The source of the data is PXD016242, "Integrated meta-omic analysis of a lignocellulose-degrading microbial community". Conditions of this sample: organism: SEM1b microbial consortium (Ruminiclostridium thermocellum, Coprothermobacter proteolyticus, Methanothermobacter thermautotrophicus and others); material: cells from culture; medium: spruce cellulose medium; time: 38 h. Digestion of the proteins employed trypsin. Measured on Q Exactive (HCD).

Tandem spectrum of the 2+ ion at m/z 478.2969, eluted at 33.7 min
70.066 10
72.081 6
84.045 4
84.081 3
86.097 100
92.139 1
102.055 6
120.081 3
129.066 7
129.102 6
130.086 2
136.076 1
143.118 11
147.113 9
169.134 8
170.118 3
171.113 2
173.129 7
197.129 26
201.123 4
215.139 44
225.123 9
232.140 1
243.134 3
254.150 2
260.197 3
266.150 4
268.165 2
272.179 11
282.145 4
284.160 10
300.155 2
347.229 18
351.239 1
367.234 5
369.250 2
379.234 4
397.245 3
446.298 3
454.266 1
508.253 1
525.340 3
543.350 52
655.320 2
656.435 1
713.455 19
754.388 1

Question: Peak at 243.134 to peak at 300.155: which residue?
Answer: gap=57.021; residue=glycine (G); residue mass=57.021

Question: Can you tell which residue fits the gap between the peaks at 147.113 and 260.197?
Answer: Delta = 113.084; match: leucine or isoleucine (L/I) (residue mass 113.084).

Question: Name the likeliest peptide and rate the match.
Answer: EIGLPVSLK (0.99)

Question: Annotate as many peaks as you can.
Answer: 86.097 (L/I immonium); 543.350 (y5); 215.139 (a2); 197.129 (internal PV); 713.455 (y7); 347.229 (y3); 143.118 (internal IG-CO); 272.179 (y5++); 70.066 (P immonium); 284.160 (internal PVS); 225.123 (b2-H2O); 147.113 (y1); 169.134 (internal PV-CO); 173.129 (internal SL-CO); 102.055 (a1); 72.081 (V immonium); 129.102 (y1-H2O); 367.234 (internal GLPV); 282.145 (b3-H2O); 84.045 (E-H2O immonium); 201.123 (internal SL); 266.150 (internal PVS-H2O); 397.245 (internal LPVS); 243.134 (b2); 84.081 (K-NH3 immonium); 260.197 (y2); 446.298 (y4); 525.340 (y5-H2O); 171.113 (internal IG); 130.086 (y1-NH3); 300.155 (b3); 268.165 (internal GLP); 656.435 (y6)

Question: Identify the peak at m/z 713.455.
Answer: The m/z 713.455 peak is y7, meaning the last 7 residues (GLPVSLK), charge 1+.